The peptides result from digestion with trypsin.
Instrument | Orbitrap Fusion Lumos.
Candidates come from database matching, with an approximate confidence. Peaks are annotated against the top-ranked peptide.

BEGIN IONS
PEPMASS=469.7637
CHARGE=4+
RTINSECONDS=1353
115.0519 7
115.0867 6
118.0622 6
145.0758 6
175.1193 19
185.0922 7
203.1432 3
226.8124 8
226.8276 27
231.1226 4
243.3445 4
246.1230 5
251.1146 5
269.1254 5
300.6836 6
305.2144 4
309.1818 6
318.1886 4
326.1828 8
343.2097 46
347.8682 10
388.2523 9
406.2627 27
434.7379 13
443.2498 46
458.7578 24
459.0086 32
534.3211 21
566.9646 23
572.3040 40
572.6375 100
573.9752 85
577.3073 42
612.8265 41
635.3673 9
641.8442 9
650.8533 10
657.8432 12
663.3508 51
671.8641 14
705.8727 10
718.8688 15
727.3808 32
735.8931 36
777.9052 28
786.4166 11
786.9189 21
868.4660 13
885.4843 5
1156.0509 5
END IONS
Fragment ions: 175.1193 (y1 +R), 343.2097 (y3 +PA), 300.6836 (y5 2+ +TR), 885.4843 (y8 +PST), 443.2498 (y8 2+), 347.8682 (y9 3+ +R), 671.8641 (y12 2+ +TAE), 735.8931 (y13 2+ +Q), 406.2627 (b1 +(tmtpro)-T), 534.3211 (b2 +Q), 635.3673 (b3 +T), 326.1828 (y3-NH3), 868.4660 (y8-NH3), 434.7379 (y8-NH3 2+), 577.3073 (y10-NH3 2+), 612.8265 (y11-NH3 2+), 663.3508 (y12-NH3 2+), 727.3808 (y13-NH3 2+), 185.0922 (internal PS), 305.2144 (whole tag)
Shortlist:
- (tmtpro)-TQTAERPSTTRPAR [0.99]
Modified residues: a TMTpro tag on the N-terminus; Chemical formula: C71[13C]7H135N25[15N]2O26; Theoretical neutral mass: 1875.0247 Da; Share of listed intensity explained: 46%; Cleavages seen: 8 of 13; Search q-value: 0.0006